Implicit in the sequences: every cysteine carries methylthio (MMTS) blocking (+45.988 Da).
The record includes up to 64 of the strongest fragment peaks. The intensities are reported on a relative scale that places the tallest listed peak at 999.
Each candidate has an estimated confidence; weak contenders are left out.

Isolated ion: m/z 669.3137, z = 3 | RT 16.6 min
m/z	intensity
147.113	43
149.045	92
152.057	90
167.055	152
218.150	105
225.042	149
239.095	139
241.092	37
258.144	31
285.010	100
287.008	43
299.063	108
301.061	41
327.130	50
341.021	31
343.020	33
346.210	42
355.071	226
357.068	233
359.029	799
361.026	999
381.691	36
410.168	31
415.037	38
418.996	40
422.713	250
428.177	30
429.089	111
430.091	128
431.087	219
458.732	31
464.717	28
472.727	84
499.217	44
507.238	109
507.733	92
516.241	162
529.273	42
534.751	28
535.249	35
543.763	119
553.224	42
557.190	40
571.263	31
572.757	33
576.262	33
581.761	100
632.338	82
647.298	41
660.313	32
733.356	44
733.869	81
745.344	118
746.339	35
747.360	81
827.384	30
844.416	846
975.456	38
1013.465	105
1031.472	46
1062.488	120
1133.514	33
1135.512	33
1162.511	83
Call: KERN[Deamidated]TDQASMPDNTAAQK
Confidence: high, 95%
Modified residues: deamidation on N4; Chemical formula: C79H132N26O33S; Calculated monoisotopic mass: 2004.9171 Da; Intensity explained: 37%; Bond coverage: 11 of 17; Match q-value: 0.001; Precursor neutral mass: 2004.919 Da
Ions assigned: y1 (147.11), b2 (258.14), internal-PDN (327.13), y3 (346.21), y8(2+) (422.71), internal-PDNT (428.18), b8(2+) (472.73), internal-PDNTA (499.22), b9-18(2+) (507.24), b9-17(2+) (507.73), b9(2+) (516.24), b4 (529.27), b10-18(2+) (572.76), b10(2+) (581.76), y6 (632.34), b6 (745.34), y7 (747.36), y8-17 (827.38), y8 (844.42), y9 (975.46), b9-18 (1013.47), b9 (1031.47), y10 (1062.49), y11 (1133.51), b10 (1162.51)

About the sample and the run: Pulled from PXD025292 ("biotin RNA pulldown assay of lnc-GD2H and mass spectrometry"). This sample is of Mus musculus origin. Conditions of this sample: strain: C2C12; material: myoblast cell protein extract; treatment: biotinylated lnc-GD2H RNA pulldown; extract: streptavidin RNA pulldown, excised gel band. Enzyme used for proteolysis: trypsin. Instrument used: Q Exactive.